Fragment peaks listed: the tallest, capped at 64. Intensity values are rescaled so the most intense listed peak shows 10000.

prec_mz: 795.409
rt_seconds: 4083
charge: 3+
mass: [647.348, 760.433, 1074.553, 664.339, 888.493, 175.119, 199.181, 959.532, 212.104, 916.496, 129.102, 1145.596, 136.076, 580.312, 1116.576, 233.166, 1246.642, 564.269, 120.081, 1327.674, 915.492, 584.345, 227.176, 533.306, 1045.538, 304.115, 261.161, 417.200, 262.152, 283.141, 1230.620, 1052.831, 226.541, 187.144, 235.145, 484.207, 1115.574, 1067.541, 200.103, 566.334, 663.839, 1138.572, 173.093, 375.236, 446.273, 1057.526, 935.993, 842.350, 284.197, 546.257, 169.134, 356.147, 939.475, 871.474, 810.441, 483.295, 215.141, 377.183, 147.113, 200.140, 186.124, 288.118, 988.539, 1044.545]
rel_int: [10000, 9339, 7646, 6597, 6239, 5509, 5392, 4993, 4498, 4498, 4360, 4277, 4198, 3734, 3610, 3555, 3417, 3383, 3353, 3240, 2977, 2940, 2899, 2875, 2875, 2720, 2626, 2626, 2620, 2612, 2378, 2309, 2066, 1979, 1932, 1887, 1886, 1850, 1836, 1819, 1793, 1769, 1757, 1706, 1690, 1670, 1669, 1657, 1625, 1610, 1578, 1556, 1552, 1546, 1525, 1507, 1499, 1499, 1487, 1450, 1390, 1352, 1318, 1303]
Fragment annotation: int. AT (173.093), y1 (175.119), a2 (199.181), int. AQ (200.103), b2 (227.176), y2 (262.152), b3 (284.197), int. TAD (288.118), int. PEE (356.147), y3 (375.236), y4 (446.273), b5 (483.295), int. PEEQ (484.207), y5 (533.306), b6-H2O (566.334), b6 (584.345), y6 (647.348), y7 (760.433), b8 (810.441), y8 (888.493), b9 (939.475), y9 (959.532), y10-NH3 (1057.526), b10 (1067.541), y10 (1074.553), b11 (1138.572), y11 (1145.596), y12 (1246.642)
Shortlist:
  LIGAQTPEEQATADAQLNSALSR	confident
Share of listed intensity explained: 50%
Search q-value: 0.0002
Protein's organism: Fervidobacterium pennivorans

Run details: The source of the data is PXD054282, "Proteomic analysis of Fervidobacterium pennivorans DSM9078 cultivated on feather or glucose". Sample organism: Fervidobacterium pennivorans DSM 9078. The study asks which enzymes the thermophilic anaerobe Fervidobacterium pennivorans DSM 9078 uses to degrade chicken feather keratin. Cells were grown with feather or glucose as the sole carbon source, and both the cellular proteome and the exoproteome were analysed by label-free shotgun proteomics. Recorded for this sample: strain: DSM 9078; genome: CP003260. The digesting enzyme was trypsin. MS used: Orbitrap Exploris 480.